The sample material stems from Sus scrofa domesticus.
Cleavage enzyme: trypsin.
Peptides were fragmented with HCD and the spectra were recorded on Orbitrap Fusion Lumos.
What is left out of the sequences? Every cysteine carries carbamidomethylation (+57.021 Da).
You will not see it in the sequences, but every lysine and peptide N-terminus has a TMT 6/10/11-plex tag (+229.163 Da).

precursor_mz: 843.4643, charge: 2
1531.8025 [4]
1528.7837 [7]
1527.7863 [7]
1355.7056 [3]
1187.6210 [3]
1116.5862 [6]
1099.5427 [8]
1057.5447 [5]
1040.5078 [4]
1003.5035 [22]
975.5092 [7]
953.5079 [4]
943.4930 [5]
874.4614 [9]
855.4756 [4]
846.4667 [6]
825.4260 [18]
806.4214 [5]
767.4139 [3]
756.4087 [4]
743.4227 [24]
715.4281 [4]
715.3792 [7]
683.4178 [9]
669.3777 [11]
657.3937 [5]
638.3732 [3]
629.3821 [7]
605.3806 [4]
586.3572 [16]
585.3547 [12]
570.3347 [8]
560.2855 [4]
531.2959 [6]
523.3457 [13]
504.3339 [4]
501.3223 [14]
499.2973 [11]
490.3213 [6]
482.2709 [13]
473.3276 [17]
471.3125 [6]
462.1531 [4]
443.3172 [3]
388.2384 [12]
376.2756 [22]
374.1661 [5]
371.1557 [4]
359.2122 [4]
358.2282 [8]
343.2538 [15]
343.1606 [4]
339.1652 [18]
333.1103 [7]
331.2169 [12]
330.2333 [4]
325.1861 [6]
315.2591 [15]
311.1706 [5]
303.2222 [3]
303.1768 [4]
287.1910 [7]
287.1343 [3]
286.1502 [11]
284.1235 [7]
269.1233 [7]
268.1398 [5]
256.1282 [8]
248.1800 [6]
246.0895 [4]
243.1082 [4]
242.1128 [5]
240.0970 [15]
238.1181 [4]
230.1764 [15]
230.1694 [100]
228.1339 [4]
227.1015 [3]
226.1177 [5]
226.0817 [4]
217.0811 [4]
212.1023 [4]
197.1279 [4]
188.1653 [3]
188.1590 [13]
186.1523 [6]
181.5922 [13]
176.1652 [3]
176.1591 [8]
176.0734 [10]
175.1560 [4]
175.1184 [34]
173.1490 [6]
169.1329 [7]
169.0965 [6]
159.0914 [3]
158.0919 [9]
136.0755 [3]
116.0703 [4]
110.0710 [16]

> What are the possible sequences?
TGLQNMELAPVQR [near certain, 99%]

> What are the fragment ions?
- 230.1694: intact tag
- 175.1184: y1
- 743.4227: b5
- 1003.5035: b7
- 473.3276: a3
- 501.3223: b3
- 482.2709: y4-NH3
- 331.2169: b1
- 388.2384: b2
- 499.2973: y4
- 286.1502: y2-NH3
- 874.4614: b6
- 683.4178: y6
- 158.0919: y1-NH3
- 570.3347: y5
- 629.3821: b4
- 975.5092: a7
- 1116.5862: b8
- 846.4667: a6
- 325.1861: internal PVQ
- 943.4930: y8
- 1057.5447: y9
- 303.1768: y2
- 1040.5078: y9-NH3
- 715.4281: a5
- 303.2222: a1
- 1355.7056: y12
- 1187.6210: b9

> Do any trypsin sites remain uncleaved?
Zero.